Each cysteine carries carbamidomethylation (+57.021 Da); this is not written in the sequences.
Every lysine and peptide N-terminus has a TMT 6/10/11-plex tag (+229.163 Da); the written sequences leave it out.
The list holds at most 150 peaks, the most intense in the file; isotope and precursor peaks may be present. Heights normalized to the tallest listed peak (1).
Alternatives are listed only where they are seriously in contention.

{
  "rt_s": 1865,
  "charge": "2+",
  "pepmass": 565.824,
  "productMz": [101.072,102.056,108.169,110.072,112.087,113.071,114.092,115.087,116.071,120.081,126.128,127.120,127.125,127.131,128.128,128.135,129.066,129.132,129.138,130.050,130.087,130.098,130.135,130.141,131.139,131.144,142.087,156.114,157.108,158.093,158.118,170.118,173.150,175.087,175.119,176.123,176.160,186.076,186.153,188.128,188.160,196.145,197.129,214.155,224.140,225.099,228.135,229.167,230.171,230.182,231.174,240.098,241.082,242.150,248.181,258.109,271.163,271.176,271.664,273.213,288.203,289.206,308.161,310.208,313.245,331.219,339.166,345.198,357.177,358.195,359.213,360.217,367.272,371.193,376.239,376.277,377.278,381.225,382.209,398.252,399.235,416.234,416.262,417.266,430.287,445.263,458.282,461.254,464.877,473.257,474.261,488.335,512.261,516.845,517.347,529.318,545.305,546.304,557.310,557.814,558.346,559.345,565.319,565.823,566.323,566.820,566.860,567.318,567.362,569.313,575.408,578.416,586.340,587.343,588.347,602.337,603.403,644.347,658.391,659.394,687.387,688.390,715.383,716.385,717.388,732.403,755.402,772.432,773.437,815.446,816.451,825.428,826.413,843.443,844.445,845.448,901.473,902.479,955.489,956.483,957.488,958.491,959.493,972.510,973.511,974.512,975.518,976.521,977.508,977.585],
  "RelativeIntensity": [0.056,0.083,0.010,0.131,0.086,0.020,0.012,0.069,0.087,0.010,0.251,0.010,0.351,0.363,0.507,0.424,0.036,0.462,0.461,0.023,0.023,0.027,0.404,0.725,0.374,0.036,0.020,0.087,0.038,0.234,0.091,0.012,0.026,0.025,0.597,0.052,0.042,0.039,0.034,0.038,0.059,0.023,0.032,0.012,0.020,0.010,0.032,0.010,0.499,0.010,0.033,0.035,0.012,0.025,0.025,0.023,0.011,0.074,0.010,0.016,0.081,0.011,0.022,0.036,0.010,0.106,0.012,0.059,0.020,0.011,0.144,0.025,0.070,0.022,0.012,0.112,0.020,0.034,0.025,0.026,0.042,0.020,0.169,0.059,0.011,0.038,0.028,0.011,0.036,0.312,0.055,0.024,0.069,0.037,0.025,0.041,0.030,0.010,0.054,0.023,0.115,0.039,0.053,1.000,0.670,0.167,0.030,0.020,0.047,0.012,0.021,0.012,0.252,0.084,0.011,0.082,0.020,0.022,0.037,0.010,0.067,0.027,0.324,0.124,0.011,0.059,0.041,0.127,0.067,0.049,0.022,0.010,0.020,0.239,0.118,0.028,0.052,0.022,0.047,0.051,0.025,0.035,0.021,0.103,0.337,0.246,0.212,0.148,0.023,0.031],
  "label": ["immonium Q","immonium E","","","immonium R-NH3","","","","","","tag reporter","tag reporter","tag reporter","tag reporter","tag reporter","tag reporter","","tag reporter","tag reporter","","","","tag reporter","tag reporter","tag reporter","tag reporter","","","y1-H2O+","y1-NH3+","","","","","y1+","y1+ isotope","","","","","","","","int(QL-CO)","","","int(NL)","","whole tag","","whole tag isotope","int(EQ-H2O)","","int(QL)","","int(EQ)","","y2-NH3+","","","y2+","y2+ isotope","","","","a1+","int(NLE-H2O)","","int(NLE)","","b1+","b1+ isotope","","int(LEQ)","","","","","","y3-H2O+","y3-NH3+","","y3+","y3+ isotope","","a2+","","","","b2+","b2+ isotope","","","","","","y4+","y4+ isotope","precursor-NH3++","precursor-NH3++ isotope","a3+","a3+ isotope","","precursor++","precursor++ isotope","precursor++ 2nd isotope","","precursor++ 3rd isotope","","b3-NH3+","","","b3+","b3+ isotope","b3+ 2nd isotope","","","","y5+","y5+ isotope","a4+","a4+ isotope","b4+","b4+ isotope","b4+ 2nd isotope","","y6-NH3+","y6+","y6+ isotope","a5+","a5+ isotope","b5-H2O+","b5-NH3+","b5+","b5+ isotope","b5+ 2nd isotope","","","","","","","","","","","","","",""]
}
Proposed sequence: ENLEQLR
Chance of being right: 0.65
Alternatives: ENIEQLR - 0.35
Neutral mass: 1129.633 Da

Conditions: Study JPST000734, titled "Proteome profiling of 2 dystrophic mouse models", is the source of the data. Taxon: Mus musculus. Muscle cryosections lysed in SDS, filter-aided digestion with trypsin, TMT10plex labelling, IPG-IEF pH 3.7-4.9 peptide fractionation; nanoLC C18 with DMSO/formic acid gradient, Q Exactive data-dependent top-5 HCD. Recorded for this sample: strain: C57BL/6 background; material: tibialis anterior muscle; health: mixed: healthy and Duchenne muscular dystrophy models; time: 16 weeks of age; multiplexed genotypes: wild type, mdx, mdx52 (3 mice each); fraction: IEF fraction 44. Protease for the digest: trypsin. Instrument and fragmentation method: Q Exactive, HCD.